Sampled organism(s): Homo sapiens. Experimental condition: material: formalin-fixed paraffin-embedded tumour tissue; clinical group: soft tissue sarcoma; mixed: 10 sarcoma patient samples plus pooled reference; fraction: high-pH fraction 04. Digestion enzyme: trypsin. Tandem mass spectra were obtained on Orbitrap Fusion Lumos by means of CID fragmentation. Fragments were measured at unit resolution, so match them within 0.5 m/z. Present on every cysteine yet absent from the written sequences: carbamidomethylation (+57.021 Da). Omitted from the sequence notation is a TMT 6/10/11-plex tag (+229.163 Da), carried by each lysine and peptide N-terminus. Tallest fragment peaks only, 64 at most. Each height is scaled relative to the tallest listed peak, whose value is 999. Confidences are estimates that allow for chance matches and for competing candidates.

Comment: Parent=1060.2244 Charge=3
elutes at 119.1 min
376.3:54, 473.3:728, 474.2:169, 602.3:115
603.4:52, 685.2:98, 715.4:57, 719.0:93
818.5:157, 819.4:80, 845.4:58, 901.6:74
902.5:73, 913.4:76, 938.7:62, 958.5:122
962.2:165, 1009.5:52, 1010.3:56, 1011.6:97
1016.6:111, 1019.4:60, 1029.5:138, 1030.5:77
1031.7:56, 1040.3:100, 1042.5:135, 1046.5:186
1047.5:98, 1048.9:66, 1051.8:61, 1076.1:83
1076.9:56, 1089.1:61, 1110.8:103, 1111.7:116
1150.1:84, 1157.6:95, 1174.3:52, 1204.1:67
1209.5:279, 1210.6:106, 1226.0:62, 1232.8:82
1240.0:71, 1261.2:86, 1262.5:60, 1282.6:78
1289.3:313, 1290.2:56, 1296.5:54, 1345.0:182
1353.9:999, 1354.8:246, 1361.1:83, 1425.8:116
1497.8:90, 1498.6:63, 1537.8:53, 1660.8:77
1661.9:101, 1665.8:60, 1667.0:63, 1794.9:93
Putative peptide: CESLVDIYSQLQQEVGAAGGELEPK [0.99]
Monoisotopic mass: 3177.6269 Da
Error: +7.7 ppm
Explained intensity: 58%
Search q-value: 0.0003
Residues whose order the peaks leave open: C1-V5, D6-I7, Q10-L11, Q13-E14, G20-E21
Annotated peaks:
376.3:54 (y1+), 473.3:728 (y2+), 474.2:169 (y2+ M+1), 602.3:115 (y3+)
603.4:52 (y3+ M+1), 685.2:98 (?), 715.4:57 (y4+), 719.0:93 (?)
818.5:157 (b5+), 819.4:80 (b5+ M+1), 845.4:58 (?), 901.6:74 (y6+)
902.5:73 (?), 913.4:76 (?), 938.7:62 (?), 958.5:122 (y7+)
962.2:165 (b14++), 1009.5:52 (?), 1010.3:56 (?), 1011.6:97 (b15++)
1016.6:111 (?), 1019.4:60 (?), 1029.5:138 (y8+), 1030.5:77 (y8+ M+1)
1031.7:56 (?), 1040.3:100 (b16++), 1042.5:135 (?), 1046.5:186 (b7+)
1047.5:98 (b7+ M+1), 1048.9:66 (?), 1051.8:61 (?), 1076.1:83 (?)
1076.9:56 (?), 1089.1:61 (?), 1110.8:103 (?), 1111.7:116 (?)
1150.1:84 (?), 1157.6:95 (y10+), 1174.3:52 (?), 1204.1:67 (?)
1209.5:279 (b8+), 1210.6:106 (b8+ M+1), 1226.0:62 (?), 1232.8:82 (b21++)
1240.0:71 (?), 1261.2:86 (?), 1262.5:60 (?), 1282.6:78 (?)
1289.3:313 (b22++), 1290.2:56 (?), 1296.5:54 (b9+), 1345.0:182 (?)
1353.9:999 (b23++), 1354.8:246 (?), 1361.1:83 (?), 1425.8:116 (?)
1497.8:90 (?), 1498.6:63 (?), 1537.8:53 (b11+), 1660.8:77 (?)
1661.9:101 (?), 1665.8:60 (b12+), 1667.0:63 (?), 1794.9:93 (?)